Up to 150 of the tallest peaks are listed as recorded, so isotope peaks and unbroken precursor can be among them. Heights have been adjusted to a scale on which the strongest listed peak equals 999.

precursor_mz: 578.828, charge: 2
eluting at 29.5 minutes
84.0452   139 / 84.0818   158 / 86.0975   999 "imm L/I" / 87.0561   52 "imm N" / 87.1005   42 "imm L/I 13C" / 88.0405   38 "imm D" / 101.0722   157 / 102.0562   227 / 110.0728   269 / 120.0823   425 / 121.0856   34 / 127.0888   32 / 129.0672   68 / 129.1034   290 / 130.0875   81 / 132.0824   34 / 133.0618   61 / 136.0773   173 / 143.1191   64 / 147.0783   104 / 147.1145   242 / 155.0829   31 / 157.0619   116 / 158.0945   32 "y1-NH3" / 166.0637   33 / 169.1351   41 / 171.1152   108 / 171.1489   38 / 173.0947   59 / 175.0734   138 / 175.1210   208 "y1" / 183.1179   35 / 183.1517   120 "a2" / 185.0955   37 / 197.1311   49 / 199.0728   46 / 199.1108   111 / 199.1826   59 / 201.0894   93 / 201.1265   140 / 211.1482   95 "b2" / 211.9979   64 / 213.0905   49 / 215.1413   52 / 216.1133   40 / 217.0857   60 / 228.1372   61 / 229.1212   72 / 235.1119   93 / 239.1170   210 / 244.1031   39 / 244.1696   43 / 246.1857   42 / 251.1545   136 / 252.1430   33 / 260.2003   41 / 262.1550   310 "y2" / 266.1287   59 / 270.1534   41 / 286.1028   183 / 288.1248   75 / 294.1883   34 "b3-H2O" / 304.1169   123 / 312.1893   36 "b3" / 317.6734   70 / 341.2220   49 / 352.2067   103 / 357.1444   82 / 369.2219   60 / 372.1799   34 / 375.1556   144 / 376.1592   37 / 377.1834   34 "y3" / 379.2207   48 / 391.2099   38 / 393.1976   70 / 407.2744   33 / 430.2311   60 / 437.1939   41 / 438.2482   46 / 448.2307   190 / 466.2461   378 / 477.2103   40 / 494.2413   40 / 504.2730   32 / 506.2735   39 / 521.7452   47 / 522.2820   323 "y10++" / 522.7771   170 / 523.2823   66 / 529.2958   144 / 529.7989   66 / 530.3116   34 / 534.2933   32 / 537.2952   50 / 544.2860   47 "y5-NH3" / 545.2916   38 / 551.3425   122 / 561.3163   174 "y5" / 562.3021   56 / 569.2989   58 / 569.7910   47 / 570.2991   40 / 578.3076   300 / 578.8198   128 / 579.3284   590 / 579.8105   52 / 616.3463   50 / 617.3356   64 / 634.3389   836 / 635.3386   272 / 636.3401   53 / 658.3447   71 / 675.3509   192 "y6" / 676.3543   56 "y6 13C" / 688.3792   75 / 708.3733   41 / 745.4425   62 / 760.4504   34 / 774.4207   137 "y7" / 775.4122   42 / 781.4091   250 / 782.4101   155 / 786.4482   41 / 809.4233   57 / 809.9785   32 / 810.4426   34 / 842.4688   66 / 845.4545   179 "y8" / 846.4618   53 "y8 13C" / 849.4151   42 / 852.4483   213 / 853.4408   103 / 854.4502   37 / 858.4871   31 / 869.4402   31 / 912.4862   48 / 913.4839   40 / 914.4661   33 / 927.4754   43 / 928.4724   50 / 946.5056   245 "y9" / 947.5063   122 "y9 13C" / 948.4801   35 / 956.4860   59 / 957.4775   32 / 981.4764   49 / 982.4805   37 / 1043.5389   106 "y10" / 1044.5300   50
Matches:
  IPTAVNLADSR	secure
Calculated monoisotopic mass: 1155.6248 Da; Share of listed intensity explained: 23%; Backbone bonds with an ion: 9 of 10; From protein: Serine/arginine repetitive matrix protein 2 (SRRM2, Q9UQ35); Precursor neutral mass: 1155.641 Da; Termini: one end was not made by the enzyme

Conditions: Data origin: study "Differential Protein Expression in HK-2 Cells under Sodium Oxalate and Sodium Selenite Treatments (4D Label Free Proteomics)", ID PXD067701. The sample was obtained from Homo sapiens. Digestion was done with trypsin. Instrument = Q Exactive; fragmentation = HCD.